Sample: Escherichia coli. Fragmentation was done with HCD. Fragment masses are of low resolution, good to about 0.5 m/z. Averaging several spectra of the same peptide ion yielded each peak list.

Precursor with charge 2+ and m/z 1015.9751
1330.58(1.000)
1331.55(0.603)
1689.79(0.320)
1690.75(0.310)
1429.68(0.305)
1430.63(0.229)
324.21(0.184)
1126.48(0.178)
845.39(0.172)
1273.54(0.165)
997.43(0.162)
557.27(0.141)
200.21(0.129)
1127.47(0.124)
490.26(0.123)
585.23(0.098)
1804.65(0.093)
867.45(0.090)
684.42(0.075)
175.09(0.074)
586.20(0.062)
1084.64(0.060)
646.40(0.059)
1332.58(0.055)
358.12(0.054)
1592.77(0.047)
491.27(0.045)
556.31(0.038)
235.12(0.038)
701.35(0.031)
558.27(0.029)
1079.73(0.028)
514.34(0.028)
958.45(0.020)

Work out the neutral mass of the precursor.
That works out to 2029.936 Da: (m/z − 1.00728) × 2.

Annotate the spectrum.
- y1 +R, 175.09
- y5, 646.40
- y8 +MGY, 997.43
- y9 +E, 1126.48
- y10 +F, 1273.54
- y11 +G, 1330.58
- y12 +V, 1429.68
- y13 +Y, 1592.77
- y14 +P, 1689.79
- y14^2, 845.39
- b6, 701.35
- y4-17, 514.34
- y8-18^2, 490.26
- b3-18, 324.21
- b5-17, 585.23
- b6-17, 684.42
- a2, 200.21
- y9 13C, 1127.47
- y11 13C, 1331.55
- y12 13C, 1430.63
- y14 13C, 1690.75

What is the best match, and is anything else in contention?
QVNPYVGFEMGYDWLGR [99%]